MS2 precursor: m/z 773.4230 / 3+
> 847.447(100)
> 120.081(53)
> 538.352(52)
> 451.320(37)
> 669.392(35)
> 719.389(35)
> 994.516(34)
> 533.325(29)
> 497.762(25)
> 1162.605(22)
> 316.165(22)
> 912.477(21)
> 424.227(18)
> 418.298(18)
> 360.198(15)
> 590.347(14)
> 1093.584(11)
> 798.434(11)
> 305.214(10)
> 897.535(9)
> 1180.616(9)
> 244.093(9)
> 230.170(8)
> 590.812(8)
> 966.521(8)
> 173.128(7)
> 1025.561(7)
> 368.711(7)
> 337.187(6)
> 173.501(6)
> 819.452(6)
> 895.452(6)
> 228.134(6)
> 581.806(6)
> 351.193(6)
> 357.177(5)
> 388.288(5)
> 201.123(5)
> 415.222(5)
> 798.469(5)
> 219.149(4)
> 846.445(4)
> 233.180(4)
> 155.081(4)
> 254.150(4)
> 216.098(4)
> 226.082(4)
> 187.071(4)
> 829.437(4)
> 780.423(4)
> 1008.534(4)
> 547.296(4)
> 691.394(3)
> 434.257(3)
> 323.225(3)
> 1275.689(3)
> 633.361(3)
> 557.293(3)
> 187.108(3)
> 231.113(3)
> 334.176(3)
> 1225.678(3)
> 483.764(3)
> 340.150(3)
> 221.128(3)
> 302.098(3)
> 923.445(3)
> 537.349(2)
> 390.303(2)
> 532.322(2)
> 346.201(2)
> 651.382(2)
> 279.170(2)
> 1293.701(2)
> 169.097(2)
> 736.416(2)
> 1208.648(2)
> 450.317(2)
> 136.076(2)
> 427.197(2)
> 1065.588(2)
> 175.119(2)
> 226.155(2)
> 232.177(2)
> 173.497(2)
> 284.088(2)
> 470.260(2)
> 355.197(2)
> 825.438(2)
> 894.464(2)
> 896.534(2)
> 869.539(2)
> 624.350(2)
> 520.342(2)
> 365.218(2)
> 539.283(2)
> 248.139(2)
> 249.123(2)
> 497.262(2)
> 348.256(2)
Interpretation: [+304.2071]-LDGEQFVSLLNEMSK[+304.2071]
ID confidence: 99%
Theoretical neutral mass: 2317.2485 Da; Precursor mass error: -0.6 ppm; Share of listed intensity explained: 74%; Backbone bonds with an ion: 14 of 14; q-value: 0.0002; From protein: ATP-binding cassette, subfamily A (ABC1), member 8a (Abca8a, D3ZCF8); Protein positions: 821-835; Species: Rattus norvegicus; Precursor neutral mass: 2317.247 Da; Residues whose order the peaks leave open: none
Peak annotations: imm(F) = 120.081; internal VS-18 = 169.097; internal SL-28 = 173.128; internal GE = 187.071; internal VS = 187.108; internal SL = 201.123; internal NE-28 = 216.098; internal NE-18 = 226.082; internal LN = 228.134; internal NE = 244.093; internal DGE-18 = 284.088; internal DGE = 302.098; tag ion = 305.214; internal FVS-18 = 316.165; internal FVS = 334.176; internal LNE = 357.177; a1 = 390.303; b1 = 418.298; y1 = 451.320; internal LLNE = 470.260; y2-18 = 520.342; b2 = 533.325; y2 = 538.352; b3 = 590.347; y3-18 = 651.382; y3 = 669.392; a4 = 691.394; b4 = 719.389; y10^2 = 736.416; y4-18 = 780.423; y4 = 798.434; a5 = 819.452; b5-18 = 829.437; b5 = 847.447; y5-18 = 894.464; y5-17 = 895.452; y5 = 912.477; a6 = 966.521; b6 = 994.516; y6-17 = 1008.534; y6 = 1025.561; a7 = 1065.588; b7 = 1093.584; b8-18 = 1162.605; b8 = 1180.616; y8-17 = 1208.648; y8 = 1225.678; b9-18 = 1275.689; b9 = 1293.701

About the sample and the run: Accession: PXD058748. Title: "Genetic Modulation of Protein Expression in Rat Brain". Organism(s): Rattus norvegicus. Recorded for this sample: material: whole brain. Cleaved with trypsin. Spectra were acquired by HCD fragmentation; the instrument was Orbitrap Fusion.